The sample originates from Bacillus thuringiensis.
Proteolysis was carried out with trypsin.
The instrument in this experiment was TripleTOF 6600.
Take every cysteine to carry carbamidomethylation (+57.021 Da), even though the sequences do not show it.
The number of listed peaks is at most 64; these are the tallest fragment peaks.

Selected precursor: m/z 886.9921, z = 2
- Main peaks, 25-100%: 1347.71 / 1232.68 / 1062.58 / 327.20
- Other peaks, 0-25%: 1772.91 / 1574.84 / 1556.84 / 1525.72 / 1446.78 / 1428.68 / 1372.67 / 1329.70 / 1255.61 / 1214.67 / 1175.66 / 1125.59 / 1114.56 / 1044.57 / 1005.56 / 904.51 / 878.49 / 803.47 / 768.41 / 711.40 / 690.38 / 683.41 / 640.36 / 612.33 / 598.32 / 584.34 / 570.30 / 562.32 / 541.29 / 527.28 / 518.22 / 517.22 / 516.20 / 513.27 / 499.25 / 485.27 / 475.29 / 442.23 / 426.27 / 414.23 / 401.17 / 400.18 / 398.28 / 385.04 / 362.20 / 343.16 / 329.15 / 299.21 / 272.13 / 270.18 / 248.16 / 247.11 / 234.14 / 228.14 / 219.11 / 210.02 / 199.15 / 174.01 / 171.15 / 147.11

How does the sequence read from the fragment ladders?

Precursor m/z 886.9921 at 2+ works out to 1771.970 Da neutral mass.

The y-ion series, read from the C-terminus, with a start of 19.018 (water plus a proton):
y1 147.11: +128.09 = K
y2 248.16: +101.05 = T
y3 362.20: +114.04 = N
y4 475.29: +113.09 = L/I
y5 562.32: +87.03 = S
y6 690.38: +128.06 = Q
y7 803.47: +113.09 = L/I
y8 904.51: +101.04 = T
y9 1005.56: +101.05 = T
y10 1062.58: +57.02 = G
y11 1175.66: +113.08 = L/I
y12 1232.68: +57.02 = G
y13 1347.71: +115.03 = D
y14 1446.78: +99.07 = V
y ion 1574.84: +128.06 = a gap consistent with Q, or A + G
Gap from the last y ion to MH+: 198.14 = a mass that would fit V + V

b-ion ladder, read starting at the N-terminus, from a single proton (1.007):
b2 199.15: +198.14 = a mass that would fit V + V
b3 270.18: +71.03 = A
b4 327.20: +57.02 = G
b5 426.27: +99.07 = V
b6 541.29: +115.02 = D
b7 598.32: +57.03 = G
b8 711.40: +113.08 = L/I

The steps fix <gap 198.14>AGVDGLGTTLQSLNTK, where a mass stands for residues that they leave open. Mass does not tell L from I, so L stands for either.

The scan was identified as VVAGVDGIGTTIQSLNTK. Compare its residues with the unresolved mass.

VV weighs 198.137, for the gap of 198.14.
Calculated mass 1771.968 Da; observed 1771.970 Da.

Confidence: almost certain
Ion assignments: y1+ = 147.11, y2+ = 248.16, y3+ = 362.20, y4+ = 475.29, y5+ = 562.32, y6+ = 690.38, y7+ = 803.47, y8+ = 904.51, y9+ = 1005.56, y10+ = 1062.58, y11+ = 1175.66, y12+ = 1232.68, y13+ = 1347.71, y14+ = 1446.78, y16+ = 1574.84, b2+ = 199.15, b3+ = 270.18, b4+ = 327.20, b5+ = 426.27, b6+ = 541.29, b7+ = 598.32, b8+ = 711.40, y10-H2O+ = 1044.57, y12-H2O+ = 1214.67, y13-H2O+ = 1329.70, y16-H2O+ = 1556.84, a2+ = 171.15, a4+ = 299.21, a5+ = 398.28, a8+ = 683.41, prec-NH3++ = 878.49, int LN = 228.14, int GVD = 272.13, int AGVD = 343.16